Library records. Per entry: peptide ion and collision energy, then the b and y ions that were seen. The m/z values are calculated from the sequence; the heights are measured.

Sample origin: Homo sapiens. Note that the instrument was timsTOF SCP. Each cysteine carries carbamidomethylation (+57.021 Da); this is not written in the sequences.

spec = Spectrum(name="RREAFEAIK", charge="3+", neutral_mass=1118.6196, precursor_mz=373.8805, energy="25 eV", ms2=[(257.148,22,"b4^2"),(313.210,32,"b2"),(330.682,39,"b5^2"),(331.234,32,"y3"),(395.204,100,"b6^2"),(430.722,46,"b7^2"),(442.252,29,"b3"),(460.277,20,"y4"),(482.267,29,"y8^2"),(487.264,26,"b8^2"),(513.289,21,"b4"),(660.358,21,"b5"),(789.400,11,"b6"),(860.437,17,"b7")])

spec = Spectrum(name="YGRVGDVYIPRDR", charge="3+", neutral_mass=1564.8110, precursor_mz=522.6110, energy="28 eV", ms2=[(377.193,59,"b3"),(455.725,84,"b8^2"),(459.761,56,"y7^2"),(512.267,100,"b9^2"),(517.275,16,"y8^2"),(543.300,60,"y4"),(595.320,54,"y10^2"),(648.310,45,"b6"),(696.357,89,"b12^2"),(747.378,17,"b7"),(1023.526,46,"b9")])

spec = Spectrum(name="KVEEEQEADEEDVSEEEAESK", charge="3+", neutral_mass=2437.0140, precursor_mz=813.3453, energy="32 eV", ms2=[(434.225,51,"y4"),(472.222,60,"b8^2"),(486.256,53,"b4"),(529.735,72,"b9^2"),(563.267,63,"y5"),(594.257,69,"b10^2"),(692.310,66,"y6"),(716.292,95,"b12^2"),(765.826,68,"b13^2"),(809.342,68,"b14^2"),(821.352,100,"y7"),(872.400,48,"b7"),(908.384,47,"y8"),(912.369,66,"y16^2"),(938.384,78,"b16^2"),(943.437,38,"b8"),(1007.453,26,"y9"),(1102.946,33,"b19^2"),(1122.480,6,"y10"),(1380.565,33,"y12")])